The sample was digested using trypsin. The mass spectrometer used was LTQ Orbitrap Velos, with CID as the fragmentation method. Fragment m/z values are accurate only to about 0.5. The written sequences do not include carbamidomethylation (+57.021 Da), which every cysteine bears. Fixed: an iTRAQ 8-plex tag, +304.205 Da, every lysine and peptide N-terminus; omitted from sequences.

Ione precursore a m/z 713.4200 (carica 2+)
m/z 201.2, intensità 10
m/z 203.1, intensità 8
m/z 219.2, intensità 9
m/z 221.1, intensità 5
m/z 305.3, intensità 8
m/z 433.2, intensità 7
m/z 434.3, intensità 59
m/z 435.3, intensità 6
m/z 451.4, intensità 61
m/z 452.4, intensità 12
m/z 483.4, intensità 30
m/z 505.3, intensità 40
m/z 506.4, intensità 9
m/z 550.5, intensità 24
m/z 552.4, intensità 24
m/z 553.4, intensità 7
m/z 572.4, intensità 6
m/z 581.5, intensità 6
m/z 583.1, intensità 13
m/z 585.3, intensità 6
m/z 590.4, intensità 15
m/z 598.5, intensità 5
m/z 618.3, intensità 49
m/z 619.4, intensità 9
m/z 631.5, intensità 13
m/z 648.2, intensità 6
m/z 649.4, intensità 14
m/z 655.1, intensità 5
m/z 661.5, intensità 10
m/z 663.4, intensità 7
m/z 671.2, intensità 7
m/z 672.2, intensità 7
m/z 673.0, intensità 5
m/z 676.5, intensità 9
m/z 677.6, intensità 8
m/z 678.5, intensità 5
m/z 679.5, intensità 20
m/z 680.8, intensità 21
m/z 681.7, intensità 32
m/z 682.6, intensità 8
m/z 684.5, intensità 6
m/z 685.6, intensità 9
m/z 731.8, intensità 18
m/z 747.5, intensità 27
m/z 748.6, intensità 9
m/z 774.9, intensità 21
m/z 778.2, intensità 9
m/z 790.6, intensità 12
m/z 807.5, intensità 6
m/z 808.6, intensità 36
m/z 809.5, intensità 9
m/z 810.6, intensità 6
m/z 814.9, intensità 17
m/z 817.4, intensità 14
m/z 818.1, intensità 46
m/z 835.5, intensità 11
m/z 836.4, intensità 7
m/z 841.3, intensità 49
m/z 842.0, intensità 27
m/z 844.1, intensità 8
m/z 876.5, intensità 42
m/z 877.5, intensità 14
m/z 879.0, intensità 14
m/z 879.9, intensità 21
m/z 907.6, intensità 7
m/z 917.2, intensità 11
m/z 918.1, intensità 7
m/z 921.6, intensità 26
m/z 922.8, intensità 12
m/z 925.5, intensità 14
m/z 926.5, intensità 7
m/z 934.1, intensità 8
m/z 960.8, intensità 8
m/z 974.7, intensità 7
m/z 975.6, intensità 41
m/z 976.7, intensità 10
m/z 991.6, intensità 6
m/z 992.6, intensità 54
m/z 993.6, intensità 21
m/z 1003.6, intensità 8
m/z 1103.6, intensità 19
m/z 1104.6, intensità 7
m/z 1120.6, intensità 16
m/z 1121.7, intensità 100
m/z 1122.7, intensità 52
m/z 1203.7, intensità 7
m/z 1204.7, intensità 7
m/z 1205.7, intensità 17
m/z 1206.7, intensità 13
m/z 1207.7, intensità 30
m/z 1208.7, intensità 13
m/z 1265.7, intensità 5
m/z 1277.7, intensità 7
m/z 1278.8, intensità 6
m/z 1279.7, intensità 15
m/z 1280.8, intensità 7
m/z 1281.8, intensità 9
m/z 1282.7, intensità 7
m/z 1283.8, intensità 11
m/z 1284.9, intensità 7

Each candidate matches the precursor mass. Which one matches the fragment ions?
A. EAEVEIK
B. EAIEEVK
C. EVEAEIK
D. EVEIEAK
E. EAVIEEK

B, which is EAIEEVK.

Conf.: 99%
Matched peaks: 434.3 (b(1)) | 435.3 (b(1) 13C) | 451.4 (y(1)) | 452.4 (y(1) 13C) | 505.3 (b(2)) | 506.4 (b(2) 13C) | 550.5 (y(2)) | 590.4 (a(3)) | 618.3 (b(3)) | 619.4 (b(3) 13C) | 661.5 (y(3)-H2O) | 679.5 (y(3)) | 747.5 (b(4)) | 748.6 (b(4) 13C) | 790.6 (y(4)-H2O) | 808.6 (y(4)) | 809.5 (y(4) 13C) | 876.5 (b(5)) | 877.5 (b(5) 13C) | 921.6 (y(5)) | 922.8 (y(5) 13C) | 974.7 (y(6)-H2O) | 975.6 (b(6)) | 976.7 (b(6) 13C) | 992.6 (y(6)) | 993.6 (y(6) 13C)